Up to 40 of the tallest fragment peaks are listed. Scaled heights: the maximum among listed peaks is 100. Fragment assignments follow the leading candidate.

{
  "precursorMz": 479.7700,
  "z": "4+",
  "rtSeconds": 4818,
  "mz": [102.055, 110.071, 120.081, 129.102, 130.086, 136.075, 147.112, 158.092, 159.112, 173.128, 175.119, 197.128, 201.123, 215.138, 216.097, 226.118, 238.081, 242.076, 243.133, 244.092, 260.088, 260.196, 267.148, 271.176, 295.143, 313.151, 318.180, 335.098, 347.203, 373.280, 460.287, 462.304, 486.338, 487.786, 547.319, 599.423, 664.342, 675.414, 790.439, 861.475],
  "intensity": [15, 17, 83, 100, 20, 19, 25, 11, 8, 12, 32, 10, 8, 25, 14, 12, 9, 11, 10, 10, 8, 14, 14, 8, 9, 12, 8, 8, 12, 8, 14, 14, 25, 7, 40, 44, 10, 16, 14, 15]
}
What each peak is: 175.119 = y1, 347.203 = y3, 460.287 = y4, 547.319 = y5, 675.414 = y6, 790.439 = y7, 861.475 = y8, 487.786 = y9^2, 243.133 = b2, 158.092 = y1-NH3, 215.138 = a2, 102.055 = E immonium
ID: LEELKESILADKSLATR
Conf.: very likely
Modifications: none; Elemental formula: C83H146N22O29; Theoretical neutral mass: 1915.0626 Da; Precursor mass error: -6.1 ppm; Intensity explained: 28%; Neutral mass: 1915.051 Da

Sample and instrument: The sample comes from Homo sapiens. Conditions of this sample: strain: HUVEC (primary human umbilical vein endothelial cells); material: endothelial cells; treatment: interleukin 1-beta; extract: cytoplasmic fraction; method: Q Exactive, data-dependent acquisition, label-free. Protein digestion was performed with trypsin. Fragmentation = HCD.